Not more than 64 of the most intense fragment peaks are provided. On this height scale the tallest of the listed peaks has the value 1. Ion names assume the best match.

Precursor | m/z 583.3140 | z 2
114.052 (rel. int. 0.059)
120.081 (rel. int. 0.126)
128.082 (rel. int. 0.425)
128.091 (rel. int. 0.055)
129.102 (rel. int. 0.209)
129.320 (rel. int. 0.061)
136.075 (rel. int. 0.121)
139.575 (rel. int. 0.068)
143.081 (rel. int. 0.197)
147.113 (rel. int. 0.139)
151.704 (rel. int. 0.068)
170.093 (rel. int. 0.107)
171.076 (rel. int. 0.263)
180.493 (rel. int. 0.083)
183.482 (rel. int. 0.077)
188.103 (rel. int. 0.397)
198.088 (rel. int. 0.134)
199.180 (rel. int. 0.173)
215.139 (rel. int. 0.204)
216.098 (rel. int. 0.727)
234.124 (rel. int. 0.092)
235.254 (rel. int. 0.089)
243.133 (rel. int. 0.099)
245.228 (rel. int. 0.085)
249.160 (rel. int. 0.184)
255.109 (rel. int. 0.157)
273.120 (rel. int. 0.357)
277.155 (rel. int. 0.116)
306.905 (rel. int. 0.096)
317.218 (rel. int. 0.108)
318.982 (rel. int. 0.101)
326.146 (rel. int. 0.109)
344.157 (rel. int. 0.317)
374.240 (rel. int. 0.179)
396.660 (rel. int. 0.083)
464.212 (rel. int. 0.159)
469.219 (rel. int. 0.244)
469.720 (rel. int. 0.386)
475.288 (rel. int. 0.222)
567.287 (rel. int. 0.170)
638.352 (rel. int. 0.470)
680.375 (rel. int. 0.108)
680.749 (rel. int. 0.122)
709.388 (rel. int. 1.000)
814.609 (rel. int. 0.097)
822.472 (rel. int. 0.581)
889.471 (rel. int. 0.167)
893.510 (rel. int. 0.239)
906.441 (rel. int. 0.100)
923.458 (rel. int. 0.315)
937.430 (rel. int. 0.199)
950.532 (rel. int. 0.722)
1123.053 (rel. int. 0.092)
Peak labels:
  129.102 y1-H2O+
  136.075 imm Y
  147.113 y1+
  188.103 a2+
  198.088 b2-H2O+
  216.098 b2+
  255.109 b3-H2O+
  273.120 b3+
  317.218 y3+
  326.146 b4-H2O+
  344.157 b4+
  374.240 y4+
  475.288 y5+
  638.352 y6+
  709.388 y7+
  822.472 y8+
  893.510 y9+
  950.532 y10+
Top candidate: NTGAIAYTGAVK
Assignment confidence: 99%
Formula: C51H84N14O17 | Theoretical neutral mass: 1164.6139 Da | Error: -0.4 ppm | Intensity explained: 55% | Bonds covered: 9 of 11 | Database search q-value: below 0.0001 | Protein: Uncharacterized protein (Fjoh_0601, A5FMD1) | Residues whose order the peaks leave open: N1-T2, A10-V11

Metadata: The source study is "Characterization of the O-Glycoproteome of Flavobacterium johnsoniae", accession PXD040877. The sample is from Flavobacterium johnsoniae UW101. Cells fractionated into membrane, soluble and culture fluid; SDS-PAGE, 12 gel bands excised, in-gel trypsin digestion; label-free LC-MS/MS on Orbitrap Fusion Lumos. Protease: trypsin. Spectra were acquired on Orbitrap Fusion Lumos.